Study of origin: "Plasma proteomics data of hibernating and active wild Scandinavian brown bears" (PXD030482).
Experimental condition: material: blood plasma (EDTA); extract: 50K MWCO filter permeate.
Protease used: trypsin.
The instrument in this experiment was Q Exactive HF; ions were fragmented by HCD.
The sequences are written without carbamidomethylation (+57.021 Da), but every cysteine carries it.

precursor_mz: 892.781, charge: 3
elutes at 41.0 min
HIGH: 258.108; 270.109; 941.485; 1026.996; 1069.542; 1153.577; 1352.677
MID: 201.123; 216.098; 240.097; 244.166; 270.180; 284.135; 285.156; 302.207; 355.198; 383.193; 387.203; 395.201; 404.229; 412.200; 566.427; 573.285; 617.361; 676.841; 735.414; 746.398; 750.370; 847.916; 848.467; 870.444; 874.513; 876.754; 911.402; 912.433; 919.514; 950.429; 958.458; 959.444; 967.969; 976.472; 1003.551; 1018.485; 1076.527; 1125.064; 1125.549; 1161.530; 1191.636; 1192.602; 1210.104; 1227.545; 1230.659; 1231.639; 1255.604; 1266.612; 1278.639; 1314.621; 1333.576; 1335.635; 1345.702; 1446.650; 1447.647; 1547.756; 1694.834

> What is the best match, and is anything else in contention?
EQIGPVTQEFW(+15.99)DNLEKETEVLR
Certainty: 90%
Other possibilities: -

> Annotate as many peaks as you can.
y19 2+ = 1153.577 | y16 2+ = 1026.996 | b2 = 258.108 | b2-H2O = 240.097 | y18 2+ = 1125.064 | y14 2+ = 912.433 | y13 = 1694.834 | y15-NH3 2+ = 967.969 | internal GPVT = 355.198 | y10 = 1230.659 | y7 = 874.513 | y8 = 1003.551 | y11 = 1345.702 | y20 2+ = 1210.104 | y13 2+ = 847.916 | b12 isotope = 1447.647 | y12 = 1547.756 | b11-NH3 = 1314.621 | y6 = 746.398 | b12 = 1446.650 | y17 2+ = 1076.527 | y16-NH3 2+ = 1018.485 | y15 2+ = 976.472 | y5 = 617.361

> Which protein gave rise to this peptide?
Apolipoprotein A-I (APOA1, A0A452S0P0, Ursus americanus), residues 85 to 106 (shared; other genes: 1).

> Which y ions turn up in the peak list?
y5, y6, y7, y8, y10, y11, y12, y13, y14, y15, y16, y17, y18, y19 and y20.